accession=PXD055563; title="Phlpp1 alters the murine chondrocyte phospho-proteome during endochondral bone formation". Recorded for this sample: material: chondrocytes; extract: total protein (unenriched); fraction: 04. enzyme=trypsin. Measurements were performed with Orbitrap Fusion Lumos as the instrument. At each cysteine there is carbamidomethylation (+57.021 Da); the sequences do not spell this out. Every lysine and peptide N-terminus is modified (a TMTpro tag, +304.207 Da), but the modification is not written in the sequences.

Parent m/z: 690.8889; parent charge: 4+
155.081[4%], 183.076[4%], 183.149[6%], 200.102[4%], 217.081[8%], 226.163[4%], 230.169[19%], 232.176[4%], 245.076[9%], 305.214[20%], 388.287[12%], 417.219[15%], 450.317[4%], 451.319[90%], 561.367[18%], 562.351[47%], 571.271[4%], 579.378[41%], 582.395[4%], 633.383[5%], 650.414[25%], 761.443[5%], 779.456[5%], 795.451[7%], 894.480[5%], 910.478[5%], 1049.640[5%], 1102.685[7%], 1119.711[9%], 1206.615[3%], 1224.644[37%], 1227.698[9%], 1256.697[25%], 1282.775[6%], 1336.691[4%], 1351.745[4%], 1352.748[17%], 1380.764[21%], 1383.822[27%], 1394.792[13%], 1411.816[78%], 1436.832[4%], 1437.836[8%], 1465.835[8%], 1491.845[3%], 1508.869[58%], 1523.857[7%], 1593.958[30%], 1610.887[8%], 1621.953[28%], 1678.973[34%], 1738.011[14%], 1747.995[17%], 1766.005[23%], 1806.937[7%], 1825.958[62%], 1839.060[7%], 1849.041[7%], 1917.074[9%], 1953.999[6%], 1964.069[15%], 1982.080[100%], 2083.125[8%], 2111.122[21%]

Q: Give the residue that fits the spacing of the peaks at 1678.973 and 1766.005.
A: Between the peaks lies a gap of 87.032, matching serine (S), for which the residue mass is 87.032.

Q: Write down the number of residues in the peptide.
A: Its length is 16 residues.

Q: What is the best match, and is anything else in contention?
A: RKPEYEPIGSTDEAQK
Confidence: confident

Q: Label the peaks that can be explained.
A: internal AQ (200.102); internal TD (217.081); y1++ (226.163); internal DE (245.076); whole tag (305.214); y1+ (451.319); y2-H2O+ (561.367); y2-NH3+ (562.351); internal PIGSTD (571.271); y2+ (579.378); y3-NH3+ (633.383); y3+ (650.414); y4-H2O+ (761.443); y4+ (779.456); y5+ (894.480); b4-NH3+ (1102.685); b4+ (1119.711); b5+ (1282.775); precursor++ (1380.764); a6+ (1383.822); b6-NH3+ (1394.792); b6+ (1411.816); b7-NH3+ (1491.845); b7+ (1508.869); a8+ (1593.958); b8+ (1621.953); b9+ (1678.973); a10+ (1738.011); b10-H2O+ (1747.995); b10+ (1766.005); b11-H2O+ (1849.041); b12-H2O+ (1964.069); b12+ (1982.080); a13+ (2083.125); b13+ (2111.122)

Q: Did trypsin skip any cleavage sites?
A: 1; cleavage was missed after R1.